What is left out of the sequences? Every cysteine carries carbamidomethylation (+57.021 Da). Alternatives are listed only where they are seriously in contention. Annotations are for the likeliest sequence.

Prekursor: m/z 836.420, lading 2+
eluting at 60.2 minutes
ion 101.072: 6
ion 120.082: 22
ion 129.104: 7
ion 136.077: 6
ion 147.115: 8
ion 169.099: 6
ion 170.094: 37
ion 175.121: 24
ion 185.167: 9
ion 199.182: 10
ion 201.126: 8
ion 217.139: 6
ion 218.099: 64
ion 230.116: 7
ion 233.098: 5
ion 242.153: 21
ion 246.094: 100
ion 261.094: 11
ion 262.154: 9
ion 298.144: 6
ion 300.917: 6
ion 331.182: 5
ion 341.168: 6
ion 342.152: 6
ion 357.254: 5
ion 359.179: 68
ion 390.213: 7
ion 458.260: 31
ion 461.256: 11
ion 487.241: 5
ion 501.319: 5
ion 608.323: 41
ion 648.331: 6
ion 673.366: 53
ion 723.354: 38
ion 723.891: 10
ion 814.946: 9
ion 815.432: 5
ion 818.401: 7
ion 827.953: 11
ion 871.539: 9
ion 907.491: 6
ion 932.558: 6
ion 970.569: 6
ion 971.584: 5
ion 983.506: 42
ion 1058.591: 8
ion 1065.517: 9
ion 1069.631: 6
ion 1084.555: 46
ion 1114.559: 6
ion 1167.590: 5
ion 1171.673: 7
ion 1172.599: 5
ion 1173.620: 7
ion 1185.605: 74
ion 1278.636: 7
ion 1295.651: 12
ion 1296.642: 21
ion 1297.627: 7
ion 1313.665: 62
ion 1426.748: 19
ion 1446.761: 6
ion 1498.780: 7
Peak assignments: y1 +R 175.121, y2 +S 262.154, y3 +Q 390.213, y4 +A 461.256, y5 +F 608.323, y6 +D 723.354, y8 +FL 983.506, y9 +T 1084.555, y10 +T 1185.605, y11 +Q 1313.665, y12 +I 1426.748, b2 +NM 246.094, b3 +I 359.179, b4 +Q 487.241, y10-H2O 1167.590, y11-H2O 1295.651, y11-NH3 1296.642, y11-H2O++ 648.331, b3-H2O 341.168, b3-NH3 342.152, b7-H2O 818.401, a2 218.099, a3 331.182, QT internal 230.116, IQ internal 242.153, imm. Q 101.072, imm. F 120.082
Candidates:
* NMIQTTFLDFAQSR	99%
Modified residues: none | Molecular formula: C73H114N20O23S | Bond coverage: 11 of 13 | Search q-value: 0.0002 | Source protein: RNA polymerase recycling motor HelD (helD, A0AAW9JSN7) | Taxon: Carnobacterium maltaromaticum | Residues the ladder does not order: N1-M2, F7-L8

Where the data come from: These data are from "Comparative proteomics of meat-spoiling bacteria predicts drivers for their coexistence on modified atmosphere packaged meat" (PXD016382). Sample details: material: bacterial cells; medium: meat simulation medium; time: exponential growth phase. The proteins were cleaved with trypsin. Fragmentation by HCD; spectra measured on Q Exactive HF-X.